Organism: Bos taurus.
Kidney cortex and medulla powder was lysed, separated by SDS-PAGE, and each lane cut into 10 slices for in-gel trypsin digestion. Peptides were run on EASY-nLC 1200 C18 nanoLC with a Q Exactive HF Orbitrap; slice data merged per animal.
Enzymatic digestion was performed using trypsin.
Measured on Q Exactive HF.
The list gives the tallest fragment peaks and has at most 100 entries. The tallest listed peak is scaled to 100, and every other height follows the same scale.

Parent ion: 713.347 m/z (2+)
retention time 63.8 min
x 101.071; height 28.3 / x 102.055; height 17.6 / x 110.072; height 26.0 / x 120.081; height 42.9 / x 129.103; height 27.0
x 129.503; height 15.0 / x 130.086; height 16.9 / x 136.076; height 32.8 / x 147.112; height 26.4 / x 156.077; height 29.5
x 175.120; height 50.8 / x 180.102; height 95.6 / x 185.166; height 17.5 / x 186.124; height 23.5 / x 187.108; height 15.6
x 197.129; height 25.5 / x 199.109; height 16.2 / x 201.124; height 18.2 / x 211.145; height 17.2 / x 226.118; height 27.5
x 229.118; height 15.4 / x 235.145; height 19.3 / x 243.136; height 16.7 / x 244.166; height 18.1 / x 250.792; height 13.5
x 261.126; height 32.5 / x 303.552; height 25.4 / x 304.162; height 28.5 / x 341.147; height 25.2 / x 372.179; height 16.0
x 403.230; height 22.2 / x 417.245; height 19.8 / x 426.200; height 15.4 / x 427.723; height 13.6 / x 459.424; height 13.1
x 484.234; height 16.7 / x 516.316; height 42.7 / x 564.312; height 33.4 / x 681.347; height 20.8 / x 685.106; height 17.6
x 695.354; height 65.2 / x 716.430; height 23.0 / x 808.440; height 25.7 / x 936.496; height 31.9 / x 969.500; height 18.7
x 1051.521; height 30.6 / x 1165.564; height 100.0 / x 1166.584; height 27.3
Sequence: IM(ox)NDQLMFLER
Match confidence: near certain
Molecular formula: C61H100N16O19S2; Explained intensity: 43%; Backbone bonds with an ion: 9 of 10; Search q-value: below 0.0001; Stretches of unproven order: I1-M2
What each peak is:
* 101.071 = immonium Q
* 102.055 = immonium E
* 120.081 = immonium F
* 175.120 = y1+
* 197.129 = b2-CH4SO+
* 261.126 = b2+
* 304.162 = y2+
* 417.245 = y3+
* 426.200 = b4-CH4SO+
* 564.312 = y4+
* 681.347 = parent-CH4SO++
* 695.354 = y5+
* 808.440 = y6+
* 936.496 = y7+
* 1051.521 = y8+
* 1165.564 = y9+